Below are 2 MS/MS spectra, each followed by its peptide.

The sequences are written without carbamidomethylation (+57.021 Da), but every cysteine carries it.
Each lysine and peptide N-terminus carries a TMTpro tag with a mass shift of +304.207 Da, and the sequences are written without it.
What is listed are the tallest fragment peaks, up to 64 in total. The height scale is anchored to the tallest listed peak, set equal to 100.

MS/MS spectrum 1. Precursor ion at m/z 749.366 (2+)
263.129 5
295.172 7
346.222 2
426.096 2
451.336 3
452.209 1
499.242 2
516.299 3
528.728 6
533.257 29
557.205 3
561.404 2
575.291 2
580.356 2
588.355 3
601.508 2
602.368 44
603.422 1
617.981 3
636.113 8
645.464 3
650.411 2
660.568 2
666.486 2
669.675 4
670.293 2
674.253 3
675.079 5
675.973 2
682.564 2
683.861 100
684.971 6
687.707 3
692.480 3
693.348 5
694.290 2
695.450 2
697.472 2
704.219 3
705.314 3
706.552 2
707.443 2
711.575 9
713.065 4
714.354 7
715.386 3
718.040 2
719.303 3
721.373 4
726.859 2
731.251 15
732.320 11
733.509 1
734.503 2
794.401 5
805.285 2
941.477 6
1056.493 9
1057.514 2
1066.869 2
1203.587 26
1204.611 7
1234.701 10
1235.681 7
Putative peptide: CDLTFDFYL
Reliability: highly likely, 90%
Calculated mass: 1496.7182 Da; Intensity explained: 14%; Bond coverage: 5 of 8; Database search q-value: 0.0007; Protein: Sulfotransferase 4A1 (SULT4A1, Q9BR01); Location: 276-284; Neutral mass: 1496.717 Da
Fragment assignments: b7 = 1203.587 | b6 = 1056.493 | y2 = 295.172 | b5 = 941.477 | b3 = 693.348 | b4 = 794.401 | b6 13C = 1057.514

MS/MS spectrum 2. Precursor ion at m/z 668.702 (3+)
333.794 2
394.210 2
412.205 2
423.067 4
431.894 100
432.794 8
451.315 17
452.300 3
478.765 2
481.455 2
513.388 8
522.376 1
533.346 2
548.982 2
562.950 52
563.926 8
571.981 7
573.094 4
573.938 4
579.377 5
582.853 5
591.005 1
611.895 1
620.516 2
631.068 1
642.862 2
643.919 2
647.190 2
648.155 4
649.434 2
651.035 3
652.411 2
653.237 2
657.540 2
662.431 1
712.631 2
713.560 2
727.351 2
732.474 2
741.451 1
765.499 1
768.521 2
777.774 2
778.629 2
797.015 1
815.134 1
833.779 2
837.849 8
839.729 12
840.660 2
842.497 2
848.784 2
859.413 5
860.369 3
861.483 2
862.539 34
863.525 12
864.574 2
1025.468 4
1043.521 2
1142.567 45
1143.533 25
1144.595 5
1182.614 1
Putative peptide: EFYDPSVPVSQK
Reliability: almost certain, 99%
Calculated mass: 2003.0861 Da; Intensity explained: 25%; Bond coverage: 6 of 11; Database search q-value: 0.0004; Protein: Claudin-5 (CLDN5, O00501); Location: 146-157; Neutral mass: 2003.084 Da
Fragment assignments: b7 = 1142.567 | y5 = 862.539 | y1 = 451.315 | b4 = 859.413 | y2 = 579.377 | b6-18 = 1025.468 | b6 = 1043.521 | y4 = 765.499

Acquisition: Source species: Homo sapiens. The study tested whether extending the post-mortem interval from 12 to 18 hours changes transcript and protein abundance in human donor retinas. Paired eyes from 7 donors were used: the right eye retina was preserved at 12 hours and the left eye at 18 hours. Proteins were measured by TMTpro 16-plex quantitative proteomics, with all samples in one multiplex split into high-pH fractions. Enzyme used for proteolysis: trypsin. Acquired on Orbitrap Eclipse with CID.